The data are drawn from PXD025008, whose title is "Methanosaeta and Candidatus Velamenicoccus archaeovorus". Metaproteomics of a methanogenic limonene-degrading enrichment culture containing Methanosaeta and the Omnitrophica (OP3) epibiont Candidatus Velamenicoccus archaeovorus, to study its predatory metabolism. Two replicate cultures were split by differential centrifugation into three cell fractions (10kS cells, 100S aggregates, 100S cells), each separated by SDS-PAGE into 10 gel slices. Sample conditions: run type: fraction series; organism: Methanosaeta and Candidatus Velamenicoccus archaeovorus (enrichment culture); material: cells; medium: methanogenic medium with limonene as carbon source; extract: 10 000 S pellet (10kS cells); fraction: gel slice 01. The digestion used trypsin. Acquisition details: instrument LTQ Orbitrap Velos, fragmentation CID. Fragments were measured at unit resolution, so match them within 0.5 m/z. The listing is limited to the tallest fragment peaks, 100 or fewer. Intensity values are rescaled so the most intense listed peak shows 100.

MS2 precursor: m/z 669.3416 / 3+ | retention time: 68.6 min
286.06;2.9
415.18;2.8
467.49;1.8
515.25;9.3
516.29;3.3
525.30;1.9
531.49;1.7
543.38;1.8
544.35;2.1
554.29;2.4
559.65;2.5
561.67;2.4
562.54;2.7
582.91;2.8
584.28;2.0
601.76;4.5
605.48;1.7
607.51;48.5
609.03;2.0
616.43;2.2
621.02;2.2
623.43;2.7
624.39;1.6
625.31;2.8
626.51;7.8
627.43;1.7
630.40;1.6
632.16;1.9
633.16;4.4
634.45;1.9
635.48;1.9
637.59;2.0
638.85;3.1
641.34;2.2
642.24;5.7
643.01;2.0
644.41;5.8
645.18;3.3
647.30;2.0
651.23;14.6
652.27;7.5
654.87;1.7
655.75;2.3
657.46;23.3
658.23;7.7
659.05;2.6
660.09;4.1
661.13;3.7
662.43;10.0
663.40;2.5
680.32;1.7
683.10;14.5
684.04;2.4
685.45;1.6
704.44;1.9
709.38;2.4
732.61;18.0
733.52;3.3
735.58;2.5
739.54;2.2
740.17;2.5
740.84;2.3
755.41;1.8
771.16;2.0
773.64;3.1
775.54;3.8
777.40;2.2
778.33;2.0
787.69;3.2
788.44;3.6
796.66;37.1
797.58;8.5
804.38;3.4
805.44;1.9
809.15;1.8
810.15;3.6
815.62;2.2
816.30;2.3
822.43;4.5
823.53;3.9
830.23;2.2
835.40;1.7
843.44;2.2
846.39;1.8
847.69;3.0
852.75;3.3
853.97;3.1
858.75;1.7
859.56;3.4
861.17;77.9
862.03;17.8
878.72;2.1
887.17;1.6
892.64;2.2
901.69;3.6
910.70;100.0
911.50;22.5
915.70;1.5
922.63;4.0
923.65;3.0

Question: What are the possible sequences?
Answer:
1. GEVEQVLELTLDM[Oxidation]TERK (high)

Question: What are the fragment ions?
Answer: 515.25 (y4-H2O or a5), 607.51 (y15^3+), 642.24 (b6), 662.43 (y5-H2O), 663.40 (y5-H2O isotope), 683.10 (y11^2+), 732.61 (y12^2+), 796.66 (y13^2+), 861.17 (y14^2+), 910.70 (y15^2+)

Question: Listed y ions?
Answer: y11, y12, y13, y14 and y15.

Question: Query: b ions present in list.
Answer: b6.

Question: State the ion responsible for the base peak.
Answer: That's y15^2+ at m/z 910.70, in other words the last 15 residues (VEQVLELTLDMTERK), charge 2+.

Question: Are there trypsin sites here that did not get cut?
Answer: Missed cleavage count: 1; located after R16.